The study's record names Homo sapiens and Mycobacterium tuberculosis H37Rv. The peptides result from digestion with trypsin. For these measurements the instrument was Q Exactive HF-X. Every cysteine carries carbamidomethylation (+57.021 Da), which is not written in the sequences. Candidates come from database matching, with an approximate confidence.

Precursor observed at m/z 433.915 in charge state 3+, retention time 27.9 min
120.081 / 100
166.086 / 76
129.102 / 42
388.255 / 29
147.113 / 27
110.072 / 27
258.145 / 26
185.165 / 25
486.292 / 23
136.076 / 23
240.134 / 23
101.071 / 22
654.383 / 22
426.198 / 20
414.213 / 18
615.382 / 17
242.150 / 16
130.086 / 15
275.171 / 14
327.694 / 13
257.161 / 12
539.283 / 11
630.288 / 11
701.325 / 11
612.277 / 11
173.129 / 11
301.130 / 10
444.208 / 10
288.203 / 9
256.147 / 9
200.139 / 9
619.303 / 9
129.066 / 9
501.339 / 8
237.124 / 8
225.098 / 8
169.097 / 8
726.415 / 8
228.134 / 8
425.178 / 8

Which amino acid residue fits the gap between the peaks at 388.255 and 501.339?
Measured gap 113.084 versus residue mass 113.084: a match to leucine or isoleucine (L/I).

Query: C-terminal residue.
Lysine, written K.

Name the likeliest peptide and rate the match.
{"EKGEIQNILQK": "99%"}

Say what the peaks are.
immonium Q at 101.071 | y1-H2O at 129.102 | y1-NH3 at 130.086 | y1 at 147.113 | b2-H2O at 240.134 | y2-H2O at 257.161 | b2 at 258.145 | y2 at 275.171 | y3 at 388.255 | b4-H2O at 426.198 | b4 at 444.208 | y4 at 501.339 | b5-H2O at 539.283 | y5 at 615.382 | y6-NH3 at 726.415

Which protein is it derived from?
Plasma kallikrein (KLKB1, P03952, Homo sapiens), residues 527 to 537.

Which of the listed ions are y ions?
y1, y2, y3, y4 and y5.